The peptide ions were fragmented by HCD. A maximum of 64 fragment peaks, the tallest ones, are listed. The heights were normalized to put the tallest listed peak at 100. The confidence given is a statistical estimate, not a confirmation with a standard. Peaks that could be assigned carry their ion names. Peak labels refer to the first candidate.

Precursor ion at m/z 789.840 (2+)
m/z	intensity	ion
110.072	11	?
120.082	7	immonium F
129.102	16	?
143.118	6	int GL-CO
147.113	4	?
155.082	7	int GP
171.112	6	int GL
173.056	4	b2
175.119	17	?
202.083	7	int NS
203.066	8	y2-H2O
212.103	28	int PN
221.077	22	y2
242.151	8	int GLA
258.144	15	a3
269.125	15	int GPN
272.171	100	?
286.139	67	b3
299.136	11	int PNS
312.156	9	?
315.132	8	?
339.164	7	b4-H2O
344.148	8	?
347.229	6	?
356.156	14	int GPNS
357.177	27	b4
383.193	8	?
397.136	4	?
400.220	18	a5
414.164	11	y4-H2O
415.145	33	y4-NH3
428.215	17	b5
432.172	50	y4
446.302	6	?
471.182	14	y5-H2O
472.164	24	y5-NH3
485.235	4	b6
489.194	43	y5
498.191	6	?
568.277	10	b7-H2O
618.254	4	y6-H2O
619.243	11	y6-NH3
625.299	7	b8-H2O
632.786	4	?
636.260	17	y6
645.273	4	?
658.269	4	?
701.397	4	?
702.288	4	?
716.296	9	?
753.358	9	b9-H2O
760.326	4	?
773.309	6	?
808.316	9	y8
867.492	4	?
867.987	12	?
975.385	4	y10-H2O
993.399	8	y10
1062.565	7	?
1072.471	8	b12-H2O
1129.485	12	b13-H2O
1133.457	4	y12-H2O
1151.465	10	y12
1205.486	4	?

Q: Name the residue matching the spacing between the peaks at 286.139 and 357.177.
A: The match is alanine (A): gap 71.038, residue mass 71.037.

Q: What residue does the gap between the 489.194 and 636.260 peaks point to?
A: A residue mass of 147.068, that of phenylalanine (F), matches the observed gap of 147.066.

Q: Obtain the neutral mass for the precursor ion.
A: Taking the proton mass 1.00728 off the m/z and then multiplying by 2 gives 1577.665 Da.

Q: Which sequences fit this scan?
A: N[+0.9840]GLAAGTGQGDFGPNSD
Probability: 0.99
Alternative assignments: none close

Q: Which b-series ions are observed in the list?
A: b2, b3, b4, b5 and b6.